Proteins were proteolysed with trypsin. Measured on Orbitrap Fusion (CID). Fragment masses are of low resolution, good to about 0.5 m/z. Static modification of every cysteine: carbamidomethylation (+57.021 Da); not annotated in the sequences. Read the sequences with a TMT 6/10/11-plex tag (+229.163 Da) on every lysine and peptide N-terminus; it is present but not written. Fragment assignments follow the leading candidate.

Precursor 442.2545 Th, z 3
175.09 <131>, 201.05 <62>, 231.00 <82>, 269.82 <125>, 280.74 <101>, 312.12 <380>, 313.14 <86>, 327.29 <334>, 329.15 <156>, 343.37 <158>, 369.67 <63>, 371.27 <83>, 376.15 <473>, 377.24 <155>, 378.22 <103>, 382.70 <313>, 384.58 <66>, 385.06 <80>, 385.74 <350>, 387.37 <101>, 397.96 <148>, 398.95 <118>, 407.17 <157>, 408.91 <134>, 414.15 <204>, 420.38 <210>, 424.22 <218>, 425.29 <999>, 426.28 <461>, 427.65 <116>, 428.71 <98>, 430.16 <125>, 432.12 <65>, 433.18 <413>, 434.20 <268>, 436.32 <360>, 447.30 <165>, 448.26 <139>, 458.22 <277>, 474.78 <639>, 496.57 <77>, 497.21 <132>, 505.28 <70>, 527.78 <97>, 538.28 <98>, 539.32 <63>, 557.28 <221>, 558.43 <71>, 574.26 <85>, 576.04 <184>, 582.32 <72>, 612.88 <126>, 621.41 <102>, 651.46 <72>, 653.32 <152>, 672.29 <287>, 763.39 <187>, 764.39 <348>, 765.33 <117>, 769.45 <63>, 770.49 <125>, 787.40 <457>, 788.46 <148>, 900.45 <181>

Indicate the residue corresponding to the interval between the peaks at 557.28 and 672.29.
Taking the difference yields 115.01, in agreement with aspartate (D), residue mass 115.03.

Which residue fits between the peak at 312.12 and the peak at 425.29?
The interval measures 113.17 and matches leucine or isoleucine (L/I), residue mass 113.08.

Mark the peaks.
y1 +R at 175.09; y2 +H at 312.12; y3 +L at 425.29; y4 +L at 538.28; y4(2+) at 269.82; y5 +D at 653.32; y5(2+) at 327.29; y6(2+) +D at 384.58; b2 +ID at 458.22; b3 +V at 557.28; b4 +D at 672.29; b5 +D at 787.40; b6 +L at 900.45; b8(2+) +LH at 576.04; y3-H2O at 407.17; b5-H2O at 769.45; a2 at 430.16; precursor-H2O(3+) at 436.32; b3 M+1 at 558.43; b5 M+1 at 788.46

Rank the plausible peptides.
IDVDDLLHR, probability 99%